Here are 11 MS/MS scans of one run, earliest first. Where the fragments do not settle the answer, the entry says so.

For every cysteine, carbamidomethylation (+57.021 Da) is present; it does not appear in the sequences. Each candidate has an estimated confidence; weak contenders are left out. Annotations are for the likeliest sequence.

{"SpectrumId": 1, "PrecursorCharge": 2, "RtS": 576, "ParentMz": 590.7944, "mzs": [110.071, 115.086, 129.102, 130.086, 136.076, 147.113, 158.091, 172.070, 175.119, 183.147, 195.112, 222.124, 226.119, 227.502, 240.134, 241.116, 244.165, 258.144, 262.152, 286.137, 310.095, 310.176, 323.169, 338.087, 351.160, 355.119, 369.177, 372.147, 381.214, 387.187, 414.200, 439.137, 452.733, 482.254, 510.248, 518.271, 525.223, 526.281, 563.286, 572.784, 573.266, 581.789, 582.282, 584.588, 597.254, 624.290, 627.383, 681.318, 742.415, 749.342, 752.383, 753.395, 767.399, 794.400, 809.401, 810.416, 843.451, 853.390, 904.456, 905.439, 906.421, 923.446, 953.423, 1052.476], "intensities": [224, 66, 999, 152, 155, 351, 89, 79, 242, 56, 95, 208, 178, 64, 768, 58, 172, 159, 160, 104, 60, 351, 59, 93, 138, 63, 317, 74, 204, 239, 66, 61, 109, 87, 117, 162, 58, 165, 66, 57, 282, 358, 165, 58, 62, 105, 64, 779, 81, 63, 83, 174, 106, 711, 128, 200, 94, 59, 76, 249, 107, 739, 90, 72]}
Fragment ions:
- y1 +K, 147.11
- y2 +Y, 310.18
- y3 +A, 381.21
- y4 +E, 510.25
- y5 +N, 624.29
- y6 +G, 681.32
- y7 +L, 794.40
- y8 +E, 923.45
- y9(2+) +K, 526.28
- b2 +EK, 258.14
- b3 +E, 387.19
- y1-18, 129.10
- y1-17, 130.09
- y8-18, 905.44
- y8-17, 906.42
- b2-18, 240.13
- b2-17, 241.12
- b3-18, 369.18
- b4-18, 482.25
- b8-18, 853.39
- parent-18(2+), 581.79
- parent-17(2+), 582.28
- int GN, 172.07
- int ELGN, 414.20
- immonium Y, 136.08
Rank 1: EKELGNEAYK
Chance of being right: 0.99
Calculated monoisotopic mass: 1179.5772 Da
Cleavages seen: 9 of 9

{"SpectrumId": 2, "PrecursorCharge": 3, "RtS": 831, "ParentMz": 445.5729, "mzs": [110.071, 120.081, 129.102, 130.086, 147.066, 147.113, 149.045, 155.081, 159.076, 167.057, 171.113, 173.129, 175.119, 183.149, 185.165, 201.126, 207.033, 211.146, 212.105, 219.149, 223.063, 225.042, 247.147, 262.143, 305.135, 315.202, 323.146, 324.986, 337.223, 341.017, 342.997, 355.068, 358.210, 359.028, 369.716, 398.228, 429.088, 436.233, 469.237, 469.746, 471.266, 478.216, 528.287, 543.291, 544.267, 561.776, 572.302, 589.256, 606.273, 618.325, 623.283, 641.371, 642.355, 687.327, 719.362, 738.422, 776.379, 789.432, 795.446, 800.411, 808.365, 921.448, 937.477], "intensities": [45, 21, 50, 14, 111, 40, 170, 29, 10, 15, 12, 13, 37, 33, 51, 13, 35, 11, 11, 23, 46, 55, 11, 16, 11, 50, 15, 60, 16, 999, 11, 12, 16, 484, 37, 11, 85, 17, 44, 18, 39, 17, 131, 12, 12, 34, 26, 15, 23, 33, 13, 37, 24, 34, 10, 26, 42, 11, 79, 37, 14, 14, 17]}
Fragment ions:
- y1 +K, 147.11
- y3 +PA, 315.20
- y5 +QE, 572.30
- y6 +D, 687.33
- y7 +L, 800.41
- y8 +H, 937.48
- y8(2+), 469.24
- y10(2+) +GQ, 561.78
- y11(2+) +L, 618.33
- y1-18, 129.10
- y1-17, 130.09
- y2-17, 201.13
- a2, 185.17
- immonium H, 110.07
Rank 1: VLGQHLDQEPAK
Chance of being right: 0.90
Calculated monoisotopic mass: 1333.6990 Da
Cleavages seen: 8 of 11
From protein: Involucrin (IVL, A0ABI0P6Q9)
Taxon: Bos taurus

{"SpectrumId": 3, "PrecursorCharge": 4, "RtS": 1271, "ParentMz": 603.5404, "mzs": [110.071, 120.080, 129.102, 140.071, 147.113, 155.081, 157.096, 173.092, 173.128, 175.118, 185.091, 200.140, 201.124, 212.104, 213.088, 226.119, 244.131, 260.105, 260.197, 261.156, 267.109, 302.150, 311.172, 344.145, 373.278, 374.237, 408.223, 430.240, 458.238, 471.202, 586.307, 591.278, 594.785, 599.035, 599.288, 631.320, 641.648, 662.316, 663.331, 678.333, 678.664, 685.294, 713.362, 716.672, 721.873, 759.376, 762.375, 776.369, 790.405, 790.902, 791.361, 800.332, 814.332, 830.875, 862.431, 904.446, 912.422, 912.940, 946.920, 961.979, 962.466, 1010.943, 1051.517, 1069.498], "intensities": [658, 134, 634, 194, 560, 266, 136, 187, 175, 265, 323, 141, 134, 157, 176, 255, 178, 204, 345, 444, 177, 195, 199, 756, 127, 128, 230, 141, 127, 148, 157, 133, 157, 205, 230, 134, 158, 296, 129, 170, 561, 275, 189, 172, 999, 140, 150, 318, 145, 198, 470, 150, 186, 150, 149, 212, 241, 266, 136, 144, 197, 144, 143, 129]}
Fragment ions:
- y1 +K, 147.11
- y2 +N, 261.16
- y3 +L, 374.24
- y6 +MEQ, 762.38
- y12(2+), 721.87
- y13(2+) +H, 790.41
- y15(2+) +DE, 912.42
- y16(2+) +V, 961.98
- y16(3+), 641.65
- y1-18, 129.10
- y2-17, 244.13
- y12-17(2+), 713.36
- b2-18, 212.10
- b2-17, 213.09
- b4-18, 471.20
- b6-18, 685.29
- b7-18, 814.33
- b16-17(2+), 946.92
- b17-17(2+), 1010.94
- parent-18(4+), 599.04
- parent-17(4+), 599.29
- int VDE, 344.15
- immonium H, 110.07
- y13(2+)+i, 790.90
Rank 1: QTMQVDEHPRPQTTMEQLNK
Chance of being right: 0.90
Calculated monoisotopic mass: 2410.1369 Da
Cleavages seen: 8 of 19
From protein: 3-ketoacyl-CoA thiolase, mitochondrial (ACAA2, Q3T0R7)
Taxon: Bos taurus

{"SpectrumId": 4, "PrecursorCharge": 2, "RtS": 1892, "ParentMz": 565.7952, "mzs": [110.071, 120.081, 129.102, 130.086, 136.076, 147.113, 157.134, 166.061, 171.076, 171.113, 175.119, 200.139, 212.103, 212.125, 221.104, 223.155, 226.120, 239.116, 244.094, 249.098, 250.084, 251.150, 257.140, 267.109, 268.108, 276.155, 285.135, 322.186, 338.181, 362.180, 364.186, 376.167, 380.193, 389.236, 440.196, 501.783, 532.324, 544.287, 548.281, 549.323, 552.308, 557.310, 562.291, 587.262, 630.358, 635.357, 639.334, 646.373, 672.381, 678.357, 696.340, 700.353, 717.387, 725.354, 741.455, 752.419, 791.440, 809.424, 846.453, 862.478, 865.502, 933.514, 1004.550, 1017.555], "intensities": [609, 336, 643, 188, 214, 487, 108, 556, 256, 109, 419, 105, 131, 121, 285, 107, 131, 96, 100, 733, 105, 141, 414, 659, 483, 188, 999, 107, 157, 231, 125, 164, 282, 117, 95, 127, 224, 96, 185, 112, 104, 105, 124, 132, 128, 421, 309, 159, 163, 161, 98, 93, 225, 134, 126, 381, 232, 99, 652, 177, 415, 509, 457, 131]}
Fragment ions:
- y1 +K, 147.11
- y5, 635.36
- y7 +PN, 846.45
- b2 +FH, 285.14
- y1-18, 129.10
- y1-17, 130.09
- a2, 257.14
- int PMF, 376.17
- int PNPM, 440.20
- int PNPMF, 587.26
- int PNPMFL, 700.35
- immonium H, 110.07
- immonium F, 120.08
Rank 1: FHPNPMFLK
Chance of being right: 0.90
Calculated monoisotopic mass: 1129.5743 Da
Cleavages seen: 3 of 8
From protein: Glutathione S-transferase (GSTM1, A4IFG0)
Taxon: Bos taurus

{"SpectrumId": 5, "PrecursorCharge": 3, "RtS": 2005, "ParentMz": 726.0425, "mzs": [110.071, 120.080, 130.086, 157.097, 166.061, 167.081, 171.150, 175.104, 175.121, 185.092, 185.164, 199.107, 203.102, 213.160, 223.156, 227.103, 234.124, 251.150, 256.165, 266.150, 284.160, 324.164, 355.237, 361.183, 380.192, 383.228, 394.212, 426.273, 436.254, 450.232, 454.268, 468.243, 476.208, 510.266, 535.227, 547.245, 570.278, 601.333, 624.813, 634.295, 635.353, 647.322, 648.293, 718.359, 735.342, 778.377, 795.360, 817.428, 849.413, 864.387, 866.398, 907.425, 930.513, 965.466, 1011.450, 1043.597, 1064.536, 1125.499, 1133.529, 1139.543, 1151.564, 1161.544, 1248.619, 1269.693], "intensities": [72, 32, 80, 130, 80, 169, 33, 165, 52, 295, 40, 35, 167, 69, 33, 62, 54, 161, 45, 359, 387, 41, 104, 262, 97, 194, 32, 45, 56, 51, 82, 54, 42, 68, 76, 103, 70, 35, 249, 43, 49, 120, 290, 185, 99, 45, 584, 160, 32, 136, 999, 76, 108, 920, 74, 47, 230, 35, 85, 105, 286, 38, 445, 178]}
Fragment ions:
- y1 +R, 175.12
- y4 +AYT, 510.27
- y5 +H, 647.32
- y5(2+), 324.16
- y6 +A, 718.36
- y7 +V, 817.43
- y8 +L, 930.51
- y9 +L, 1043.60
- y11 +PE, 1269.69
- y11(2+), 635.35
- b2 +IH, 251.15
- b3 +E, 380.19
- b7, 778.38
- b8 +E, 907.43
- b10 +PE, 1133.53
- a2, 223.16
- immonium H, 110.07
Rank 1: IHEVGQNEPELLVAHAYTR
Chance of being right: 0.99
Calculated monoisotopic mass: 2175.1073 Da
Cleavages seen: 11 of 18
From protein: heme oxygenase (biliverdin-producing) (HMOX2, F1MTY9)
Taxon: Bos taurus
Probable second peptide in the scan: TTPSVVAFTADGER, 2+, precursor 725.85. Ions: b2 203.10, y3 361.18, y4 476.21, y5 547.25, y6 648.29, y7 795.36, y8 866.40, y9 965.47, y10 1064.54, y11 1151.56, y12 1248.62

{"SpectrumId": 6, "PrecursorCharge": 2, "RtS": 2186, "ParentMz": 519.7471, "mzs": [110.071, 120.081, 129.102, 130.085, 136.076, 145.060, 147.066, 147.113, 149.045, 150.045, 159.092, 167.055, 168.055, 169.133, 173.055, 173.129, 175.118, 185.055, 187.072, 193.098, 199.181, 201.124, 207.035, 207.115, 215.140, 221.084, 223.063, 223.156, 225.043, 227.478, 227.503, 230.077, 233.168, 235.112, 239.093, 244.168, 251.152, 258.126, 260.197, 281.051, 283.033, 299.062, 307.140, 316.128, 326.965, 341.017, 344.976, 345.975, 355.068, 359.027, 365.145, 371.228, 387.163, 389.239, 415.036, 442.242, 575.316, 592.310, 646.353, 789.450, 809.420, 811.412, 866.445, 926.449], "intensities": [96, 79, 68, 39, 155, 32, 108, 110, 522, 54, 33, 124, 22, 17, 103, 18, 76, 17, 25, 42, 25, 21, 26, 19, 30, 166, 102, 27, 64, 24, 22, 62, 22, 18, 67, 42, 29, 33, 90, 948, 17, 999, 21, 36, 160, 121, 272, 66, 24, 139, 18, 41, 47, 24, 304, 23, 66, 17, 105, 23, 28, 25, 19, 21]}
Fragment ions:
- y1 +K, 147.11
- y2 +I, 260.20
- y3 +E, 389.24
- y4 +W, 575.32
- y5 +A, 646.35
- y6 +Y, 809.42
- y7 +G, 866.45
- b2 +DG, 173.06
- b3 +G, 230.08
- y1-18, 129.10
- y1-17, 130.09
- y3-18, 371.23
- a2, 145.06
- immonium Y, 136.08
- immonium W, 159.09
Rank 1: DGGYAWEIK
Chance of being right: 0.90
Calculated monoisotopic mass: 1037.4818 Da
Cleavages seen: 7 of 8
From protein: LRP chaperone MESD (MESD, Q3T0U1)
Taxon: Bos taurus

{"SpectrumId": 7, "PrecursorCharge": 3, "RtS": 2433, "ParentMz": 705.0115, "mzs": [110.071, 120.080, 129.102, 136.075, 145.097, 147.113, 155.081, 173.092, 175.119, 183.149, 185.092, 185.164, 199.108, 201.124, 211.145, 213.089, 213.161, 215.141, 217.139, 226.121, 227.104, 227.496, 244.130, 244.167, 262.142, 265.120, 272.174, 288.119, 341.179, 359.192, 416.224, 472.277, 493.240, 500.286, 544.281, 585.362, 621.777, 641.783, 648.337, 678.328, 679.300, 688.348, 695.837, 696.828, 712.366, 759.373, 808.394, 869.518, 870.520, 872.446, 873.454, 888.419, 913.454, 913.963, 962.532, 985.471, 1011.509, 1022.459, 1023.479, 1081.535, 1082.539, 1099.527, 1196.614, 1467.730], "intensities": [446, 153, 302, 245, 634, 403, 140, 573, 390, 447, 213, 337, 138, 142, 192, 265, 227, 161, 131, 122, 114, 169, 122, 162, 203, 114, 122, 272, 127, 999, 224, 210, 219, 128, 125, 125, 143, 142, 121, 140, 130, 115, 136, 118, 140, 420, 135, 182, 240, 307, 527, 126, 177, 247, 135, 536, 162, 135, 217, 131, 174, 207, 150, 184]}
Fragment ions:
- y1 +K, 147.11
- y2 +D, 262.14
- y3 +P, 359.19
- y4 +L, 472.28
- y5 +L, 585.36
- y13(2+), 808.39
- y15(2+) +PL, 913.45
- b2 +TA, 173.09
- b3 +D, 288.12
- y1-18, 129.10
- y2-18, 244.13
- y3-18, 341.18
- b2-18, 155.08
- a2, 145.10
- immonium H, 110.07
- immonium F, 120.08
- immonium Y, 136.08
- y15(2+)+i, 913.96
Rank 1: TADPLCYGHTQFHLLPDK
Chance of being right: 0.90
Calculated monoisotopic mass: 2112.0099 Da
Cleavages seen: 8 of 17
From protein: Large ribosomal subunit protein mL65 (MRPS30, P82924)
Taxon: Bos taurus

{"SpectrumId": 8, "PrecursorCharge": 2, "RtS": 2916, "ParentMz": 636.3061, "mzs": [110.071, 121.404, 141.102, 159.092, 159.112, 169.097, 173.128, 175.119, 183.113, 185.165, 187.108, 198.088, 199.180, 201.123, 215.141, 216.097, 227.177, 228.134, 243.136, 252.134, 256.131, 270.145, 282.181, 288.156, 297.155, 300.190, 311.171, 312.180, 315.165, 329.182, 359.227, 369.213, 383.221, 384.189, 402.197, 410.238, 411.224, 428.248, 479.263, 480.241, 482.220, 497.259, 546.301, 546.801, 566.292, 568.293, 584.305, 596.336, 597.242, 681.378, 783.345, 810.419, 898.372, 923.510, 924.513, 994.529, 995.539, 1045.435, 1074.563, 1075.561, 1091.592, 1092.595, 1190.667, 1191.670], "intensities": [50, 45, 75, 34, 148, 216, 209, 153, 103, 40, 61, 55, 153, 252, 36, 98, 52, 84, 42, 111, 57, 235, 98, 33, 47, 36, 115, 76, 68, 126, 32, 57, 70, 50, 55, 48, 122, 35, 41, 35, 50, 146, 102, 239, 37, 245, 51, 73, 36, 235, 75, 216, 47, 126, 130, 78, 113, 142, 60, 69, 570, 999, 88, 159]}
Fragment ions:
- y1 +R, 175.12
- y3 +FC, 482.22
- y4 +D, 597.24
- y6 +SV, 783.35
- y7 +D, 898.37
- y8 +F, 1045.44
- b2 +LI, 227.18
- a2, 199.18
Rank 1: LIFDSVDFCR
Chance of being right: 0.90
Calculated monoisotopic mass: 1270.6016 Da
Cleavages seen: 6 of 9
Probable second peptide in the scan: ISSVQSIVPALEIANAHR, 3+, precursor 635.69. Ions: b2 201.12, b3 288.16, y2 312.18, y4 497.26, y5 568.29, y6 681.38, y7 810.42, y8 923.51, y10 1091.59, y11 1190.67

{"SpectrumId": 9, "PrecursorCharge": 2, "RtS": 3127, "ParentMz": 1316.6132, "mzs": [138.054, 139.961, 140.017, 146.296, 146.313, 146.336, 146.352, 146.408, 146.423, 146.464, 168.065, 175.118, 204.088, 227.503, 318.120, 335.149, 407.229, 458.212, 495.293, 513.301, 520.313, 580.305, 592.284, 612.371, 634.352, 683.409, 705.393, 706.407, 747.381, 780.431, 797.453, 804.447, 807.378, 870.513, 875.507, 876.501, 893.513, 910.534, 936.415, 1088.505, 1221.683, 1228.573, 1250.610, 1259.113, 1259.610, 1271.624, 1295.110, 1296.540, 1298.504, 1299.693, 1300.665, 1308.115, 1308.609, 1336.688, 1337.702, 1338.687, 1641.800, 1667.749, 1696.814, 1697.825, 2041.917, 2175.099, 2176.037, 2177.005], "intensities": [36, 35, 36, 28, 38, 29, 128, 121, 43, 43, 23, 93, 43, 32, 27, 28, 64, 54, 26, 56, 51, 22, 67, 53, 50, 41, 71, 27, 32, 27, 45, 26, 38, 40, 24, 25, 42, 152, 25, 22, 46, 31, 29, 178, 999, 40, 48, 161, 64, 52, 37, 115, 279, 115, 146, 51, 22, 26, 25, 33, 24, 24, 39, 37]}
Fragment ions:
- y1 +R, 175.12
- y2 +C, 335.15
- y5 +SAV, 592.28
- y7 +TN, 807.38
- y8 +E, 936.42
- y11 +CAE, 1296.54
- y22(2+), 1259.11
- b3 +DWR, 458.21
- b11, 1221.68
- b12 +D, 1336.69
- b15 +CAE, 1696.81
- y2-17, 318.12
- y22-17(2+), 1250.61
- parent-17(2+), 1308.12
- parent-17(2+)+i, 1308.61
- b12+i, 1337.70
- b15+i, 1697.83
Rank 1: DWRPALNLAALDCAEETNSAVCR
Chance of being right: 0.90
Calculated monoisotopic mass: 2631.2170 Da
Cleavages seen: 9 of 22
From protein: Sulfhydryl oxidase (QSOX1, F1MM32)
Taxon: Bos taurus

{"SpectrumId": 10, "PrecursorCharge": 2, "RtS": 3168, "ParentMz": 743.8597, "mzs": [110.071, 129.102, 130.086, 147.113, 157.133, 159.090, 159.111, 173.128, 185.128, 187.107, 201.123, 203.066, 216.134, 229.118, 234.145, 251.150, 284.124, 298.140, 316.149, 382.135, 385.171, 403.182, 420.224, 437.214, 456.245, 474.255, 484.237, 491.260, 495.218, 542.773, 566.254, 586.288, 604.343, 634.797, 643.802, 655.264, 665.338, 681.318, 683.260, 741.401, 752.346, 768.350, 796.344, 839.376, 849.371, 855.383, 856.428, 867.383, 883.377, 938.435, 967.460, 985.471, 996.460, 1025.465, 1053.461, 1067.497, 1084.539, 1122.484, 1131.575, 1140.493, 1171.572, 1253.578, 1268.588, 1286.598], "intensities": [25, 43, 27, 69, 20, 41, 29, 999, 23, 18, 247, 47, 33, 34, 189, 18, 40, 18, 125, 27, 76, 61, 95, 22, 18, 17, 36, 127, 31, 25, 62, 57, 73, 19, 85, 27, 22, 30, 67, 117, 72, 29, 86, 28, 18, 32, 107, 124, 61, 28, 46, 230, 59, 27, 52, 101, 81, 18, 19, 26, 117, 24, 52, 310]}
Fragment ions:
- y1 +K, 147.11
- y9, 1084.54
- y9(2+), 542.77
- y10 +S, 1171.57
- y10(2+), 586.29
- y11 +D, 1286.60
- y11(2+), 643.80
- b2 +VT, 201.12
- b3 +D, 316.15
- b4 +S, 403.18
- y1-18, 129.10
- y1-17, 130.09
- y11-18, 1268.59
- y11-18(2+), 634.80
- b3-18, 298.14
- b4-18, 385.17
- a2, 173.13
- int DS, 203.07
- int HI, 251.15
- immonium H, 110.07
Rank 1: VTDSHINFDPVDK
Chance of being right: 0.55
Other possibilities: VTSDHINFDPVDK, probability 0.20; other, probability 0.25
These differ by one swap of neighbours.

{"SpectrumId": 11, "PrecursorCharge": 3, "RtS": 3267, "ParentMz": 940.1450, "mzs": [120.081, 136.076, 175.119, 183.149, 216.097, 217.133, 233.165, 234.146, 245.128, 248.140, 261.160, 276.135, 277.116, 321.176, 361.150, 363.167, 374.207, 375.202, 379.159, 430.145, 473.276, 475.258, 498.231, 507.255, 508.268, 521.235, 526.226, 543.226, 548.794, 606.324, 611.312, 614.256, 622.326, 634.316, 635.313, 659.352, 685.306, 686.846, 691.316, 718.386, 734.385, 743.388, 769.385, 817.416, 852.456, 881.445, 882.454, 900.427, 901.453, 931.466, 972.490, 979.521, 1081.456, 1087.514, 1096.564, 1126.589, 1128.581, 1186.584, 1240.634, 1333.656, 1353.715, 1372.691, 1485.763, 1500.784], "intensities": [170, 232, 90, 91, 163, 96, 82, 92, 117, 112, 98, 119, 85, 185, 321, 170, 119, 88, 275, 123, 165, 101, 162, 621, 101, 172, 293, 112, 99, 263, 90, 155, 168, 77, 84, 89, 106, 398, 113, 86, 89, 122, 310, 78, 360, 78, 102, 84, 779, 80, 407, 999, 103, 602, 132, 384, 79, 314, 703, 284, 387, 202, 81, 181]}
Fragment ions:
- y1 +R, 175.12
- y5, 691.32
- y7 +PL, 901.45
- y8 +A, 972.49
- y9 +D, 1087.51
- y10 +V, 1186.58
- y11 +F, 1333.66
- b8, 852.46
- b9(2+) +P, 475.26
- b10 +F, 1096.56
- b10(2+), 548.79
- b11(2+) +F, 622.33
- b12 +E, 1372.69
- b12(2+), 686.85
- b13 +I, 1485.76
- b13(2+), 743.39
- b13-18(2+), 734.39
- int PFFE, 521.24
- immonium F, 120.08
Rank 1: KIHESSGLPFFEIFVDAPLNICER
Chance of being right: 0.99
Calculated monoisotopic mass: 2817.4160 Da
Cleavages seen: 12 of 23
From protein: 3'-phosphoadenosine 5'-phosphosulfate synthase 2 (PAPSS2, A0AAA9SQ55)
Taxon: Bos taurus

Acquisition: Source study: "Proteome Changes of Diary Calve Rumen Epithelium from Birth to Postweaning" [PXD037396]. The sample was taken from Bos taurus. Sample conditions: strain: Holstein; material: rumen epithelium. Digestion protease: trypsin. Instrument used: Q Exactive HF. Fragmentation used: HCD.